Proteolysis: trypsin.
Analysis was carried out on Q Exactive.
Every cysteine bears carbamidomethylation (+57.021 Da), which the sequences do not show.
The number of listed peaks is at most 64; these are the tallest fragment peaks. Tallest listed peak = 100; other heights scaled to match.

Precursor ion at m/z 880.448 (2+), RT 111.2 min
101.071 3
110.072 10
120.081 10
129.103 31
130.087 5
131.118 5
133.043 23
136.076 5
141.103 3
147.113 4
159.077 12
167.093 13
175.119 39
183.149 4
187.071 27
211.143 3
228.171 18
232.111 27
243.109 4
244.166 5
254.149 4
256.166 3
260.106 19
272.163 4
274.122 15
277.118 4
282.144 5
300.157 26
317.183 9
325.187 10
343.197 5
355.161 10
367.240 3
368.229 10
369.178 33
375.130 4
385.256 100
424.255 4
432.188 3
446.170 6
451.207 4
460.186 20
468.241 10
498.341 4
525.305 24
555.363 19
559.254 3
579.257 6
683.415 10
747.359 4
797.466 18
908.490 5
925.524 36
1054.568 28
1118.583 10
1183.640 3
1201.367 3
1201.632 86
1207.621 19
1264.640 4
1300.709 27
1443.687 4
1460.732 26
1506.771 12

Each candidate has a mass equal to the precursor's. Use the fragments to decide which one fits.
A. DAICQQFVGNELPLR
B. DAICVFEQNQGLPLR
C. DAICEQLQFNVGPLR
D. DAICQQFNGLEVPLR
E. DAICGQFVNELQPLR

B - DAICVFEQNQGLPLR.

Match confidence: 99%
Ions assigned: 101.071 (Q immonium), 120.081 (F immonium), 133.043 (C(cam) immonium), 159.077 (a2+), 175.119 (y1+), 183.149 (internal LP-CO), 187.071 (b2+), 211.143 (internal LP), 232.111 (internal CV-CO), 243.109 (internal QN), 260.106 (internal CV), 272.163 (a3+), 274.122 (internal IC), 277.118 (internal FE), 282.144 (b3-H2O+), 300.157 (b3+), 368.229 (y3-NH3+), 385.256 (y3+), 432.188 (a4+), 460.186 (b4+), 498.341 (y4+), 555.363 (y5+), 559.254 (b5+), 683.415 (y6+), 797.466 (y7+), 908.490 (y8-NH3+), 925.524 (y8+), 1054.568 (y9+), 1201.632 (y10+), 1300.709 (y11+), 1460.732 (y12+)